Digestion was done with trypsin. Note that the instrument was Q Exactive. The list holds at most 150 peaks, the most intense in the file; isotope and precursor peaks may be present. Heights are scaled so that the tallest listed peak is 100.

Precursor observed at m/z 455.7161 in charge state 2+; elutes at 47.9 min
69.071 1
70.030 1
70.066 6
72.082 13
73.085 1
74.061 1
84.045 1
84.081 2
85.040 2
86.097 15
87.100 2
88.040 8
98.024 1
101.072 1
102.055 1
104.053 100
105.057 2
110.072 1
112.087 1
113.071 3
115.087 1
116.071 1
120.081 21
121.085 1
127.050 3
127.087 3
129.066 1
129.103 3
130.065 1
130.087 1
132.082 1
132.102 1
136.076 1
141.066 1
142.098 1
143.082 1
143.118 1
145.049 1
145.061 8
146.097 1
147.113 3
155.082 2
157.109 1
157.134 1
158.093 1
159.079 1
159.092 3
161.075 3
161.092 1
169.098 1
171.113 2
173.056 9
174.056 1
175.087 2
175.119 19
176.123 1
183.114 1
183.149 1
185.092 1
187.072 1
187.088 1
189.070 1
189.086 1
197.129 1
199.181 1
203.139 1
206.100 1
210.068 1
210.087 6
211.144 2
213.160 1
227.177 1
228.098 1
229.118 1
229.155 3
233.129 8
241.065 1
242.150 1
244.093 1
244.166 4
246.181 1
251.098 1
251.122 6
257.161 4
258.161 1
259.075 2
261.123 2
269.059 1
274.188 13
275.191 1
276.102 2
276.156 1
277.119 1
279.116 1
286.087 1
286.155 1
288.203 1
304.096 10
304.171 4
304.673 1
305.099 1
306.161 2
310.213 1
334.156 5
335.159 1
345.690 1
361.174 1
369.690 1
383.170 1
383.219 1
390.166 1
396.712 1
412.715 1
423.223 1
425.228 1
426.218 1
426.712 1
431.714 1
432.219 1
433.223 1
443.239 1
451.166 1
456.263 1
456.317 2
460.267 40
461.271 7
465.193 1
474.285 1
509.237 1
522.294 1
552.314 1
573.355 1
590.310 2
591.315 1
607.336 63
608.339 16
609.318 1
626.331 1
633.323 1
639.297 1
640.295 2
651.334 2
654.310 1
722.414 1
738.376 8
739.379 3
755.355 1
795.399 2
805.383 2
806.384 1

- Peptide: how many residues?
  It has 7 residues.

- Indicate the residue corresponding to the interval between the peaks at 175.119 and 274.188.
  The gap equals 99.069 and corresponds to valine (V), which has a residue mass of 99.068.

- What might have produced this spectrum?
  DGMFWVR (firm)

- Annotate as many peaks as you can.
  72.082 imm(V), 73.085 imm(V) M+1, 88.040 a1, 104.053 imm(M), 105.057 imm(M) M+1, 112.087 imm(R-NH3), 120.081 imm(F), 121.085 imm(F) M+1, 145.061 a2, 157.109 y1-H2O, 158.093 y1-NH3, 159.092 imm(W), 161.075 int. GM-CO, 173.056 b2, 174.056 b2 M+1, 175.119 y1, 176.123 y1 M+1, 189.070 int. GM, 251.122 int. MF-CO, 257.161 y2-NH3, 258.161 int. WV-CO, 274.188 y2, 275.191 y2 M+1, 276.102 a3, 279.116 int. MF, 286.087 b3-H2O, 286.155 int. WV, 304.096 b3, 304.171 y4++, 304.673 y4++ M+1, 305.099 b3 M+1, 306.161 int. FW-CO, 334.156 int. FW, 335.159 int. FW M+1, 369.690 y5++, 433.223 int. FWV, 443.239 y3-NH3, 451.166 b4, 460.267 y3, 461.271 y3 M+1, 465.193 int. MFW, 590.310 y4-NH3, 591.315 y4-NH3 M+1, 607.336 y4, 608.339 y4 M+1, 738.376 y5, 739.379 y5 M+1, 795.399 y6

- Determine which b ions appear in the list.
  b2, b3 and b4.

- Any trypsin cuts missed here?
  None were missed.